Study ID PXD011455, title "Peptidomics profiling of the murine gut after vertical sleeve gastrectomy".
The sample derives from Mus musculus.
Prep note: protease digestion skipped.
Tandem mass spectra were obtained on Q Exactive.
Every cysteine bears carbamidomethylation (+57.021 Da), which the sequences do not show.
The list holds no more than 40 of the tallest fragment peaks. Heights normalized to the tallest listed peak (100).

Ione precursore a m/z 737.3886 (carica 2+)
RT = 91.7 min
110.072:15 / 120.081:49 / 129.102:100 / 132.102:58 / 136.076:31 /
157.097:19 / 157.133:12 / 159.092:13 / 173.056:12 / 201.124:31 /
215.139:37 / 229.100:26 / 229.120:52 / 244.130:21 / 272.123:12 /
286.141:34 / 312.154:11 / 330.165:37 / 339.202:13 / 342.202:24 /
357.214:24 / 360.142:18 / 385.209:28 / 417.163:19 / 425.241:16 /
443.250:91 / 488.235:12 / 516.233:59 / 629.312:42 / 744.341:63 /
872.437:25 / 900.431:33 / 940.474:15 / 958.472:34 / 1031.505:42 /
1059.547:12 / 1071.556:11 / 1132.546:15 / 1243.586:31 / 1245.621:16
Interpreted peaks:
132.102: y1 +L
229.120: b2 +LD
342.202: b3 +I
443.250: b4 +T
958.472: b9
1071.556: b10 +L
385.209: y4-H2O
425.241: b4-H2O
201.124: a2
272.123: internal DGV
286.141: internal LDG
312.154: internal DIT-H2O
330.165: internal DIT
360.142: internal PMM
417.163: internal PMMG
516.233: internal PMMGV
629.312: internal PMMGVL
Rank 1: LDITPMMGVLDGVL - 0.99
Modified residues: none
Theoretical neutral mass: 1472.7619 Da
Precursor error: +0.5 ppm
Intensity explained: 48%
Cleavages seen: 6 of 13
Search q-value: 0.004
Protein match: Malate dehydrogenase, cytoplasmic (Mdh1, P14152)
Position in protein: 41-54
Stretches of unproven order: L1-D2, P5-V9, D11-V13